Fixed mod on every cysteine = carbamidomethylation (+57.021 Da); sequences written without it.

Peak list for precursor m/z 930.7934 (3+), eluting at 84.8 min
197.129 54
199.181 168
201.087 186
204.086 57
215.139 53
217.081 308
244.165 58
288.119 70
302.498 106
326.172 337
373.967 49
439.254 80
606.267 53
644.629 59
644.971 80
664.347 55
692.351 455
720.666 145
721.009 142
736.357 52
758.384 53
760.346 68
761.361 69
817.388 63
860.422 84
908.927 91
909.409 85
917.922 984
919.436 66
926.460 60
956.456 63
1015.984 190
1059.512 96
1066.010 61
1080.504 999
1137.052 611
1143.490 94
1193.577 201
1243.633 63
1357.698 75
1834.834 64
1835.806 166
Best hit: YRSWVPHTFESELSDPVELLVAES (prob. 0.90)
Mods: none; Mass error: +1.3 ppm; Explained intensity: 70%; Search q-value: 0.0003; Source protein: Alpha-1B-glycoprotein (A1BG, P04217); Position in protein: 472-495; Order not fixed by the main ion series: Y1-V5, P6-H7, T8-E12, L13-D15, P16-V17, V21-S24
Annotated peaks: [(197.129, "internal VP"), (201.087, "internal AE"), (217.081, "y2-H2O"), (288.119, "y3-H2O"), (326.172, "internal PVE"), (439.254, "internal PVEL"), (692.351, "b5"), (760.346, "b12(2+)"), (908.927, "b15-H2O(2+)"), (909.409, "b15-NH3(2+)"), (917.922, "b15(2+)"), (926.460, "b7"), (1015.984, "b17(2+)"), (1080.504, "b18(2+)"), (1137.052, "b19(2+)"), (1193.577, "b20(2+)"), (1834.834, "b15")]

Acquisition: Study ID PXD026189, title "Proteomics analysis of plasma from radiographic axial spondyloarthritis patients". Sampled organism(s): Homo sapiens. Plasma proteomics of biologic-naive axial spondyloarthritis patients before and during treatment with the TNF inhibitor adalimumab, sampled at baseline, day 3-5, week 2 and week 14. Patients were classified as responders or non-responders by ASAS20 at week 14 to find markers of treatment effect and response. The sample: material: depleted plasma; treatment: adalimumab; clinical group: axial spondyloarthritis, non-responder. Digested with trypsin. Data were collected on Q Exactive HF.